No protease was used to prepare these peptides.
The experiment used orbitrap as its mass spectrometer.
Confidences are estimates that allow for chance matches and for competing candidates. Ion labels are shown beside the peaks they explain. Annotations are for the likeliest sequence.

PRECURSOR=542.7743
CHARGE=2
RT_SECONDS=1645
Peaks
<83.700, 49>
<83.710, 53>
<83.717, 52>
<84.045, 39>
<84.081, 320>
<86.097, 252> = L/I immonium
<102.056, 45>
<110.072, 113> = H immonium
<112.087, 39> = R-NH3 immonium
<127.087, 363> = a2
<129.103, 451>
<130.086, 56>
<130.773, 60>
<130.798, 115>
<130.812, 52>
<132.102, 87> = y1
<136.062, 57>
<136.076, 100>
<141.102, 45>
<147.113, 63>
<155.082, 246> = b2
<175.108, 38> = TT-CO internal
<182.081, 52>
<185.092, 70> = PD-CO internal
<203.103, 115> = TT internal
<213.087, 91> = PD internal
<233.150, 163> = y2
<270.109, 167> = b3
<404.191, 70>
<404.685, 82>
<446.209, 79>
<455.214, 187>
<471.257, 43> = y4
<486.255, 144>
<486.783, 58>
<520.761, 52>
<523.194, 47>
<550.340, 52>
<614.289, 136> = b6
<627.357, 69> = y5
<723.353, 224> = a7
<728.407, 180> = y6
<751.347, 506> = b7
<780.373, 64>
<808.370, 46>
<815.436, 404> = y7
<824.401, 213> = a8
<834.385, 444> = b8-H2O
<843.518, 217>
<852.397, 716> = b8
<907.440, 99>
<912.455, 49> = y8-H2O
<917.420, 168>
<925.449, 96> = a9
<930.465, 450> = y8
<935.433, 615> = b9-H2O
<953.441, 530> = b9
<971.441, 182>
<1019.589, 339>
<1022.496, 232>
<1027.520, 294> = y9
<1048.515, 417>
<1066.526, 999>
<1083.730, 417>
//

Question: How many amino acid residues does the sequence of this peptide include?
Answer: Residue count: 10.

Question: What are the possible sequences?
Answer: {"GPDSTRHTTL": "99%"}

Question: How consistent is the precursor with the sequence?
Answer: We calculate m/z 542.7727, so the error is +2.9 ppm.

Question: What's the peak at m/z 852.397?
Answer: That's b8 at m/z 852.397, in other words the first 8 residues (GPDSTRHT), charge 1+.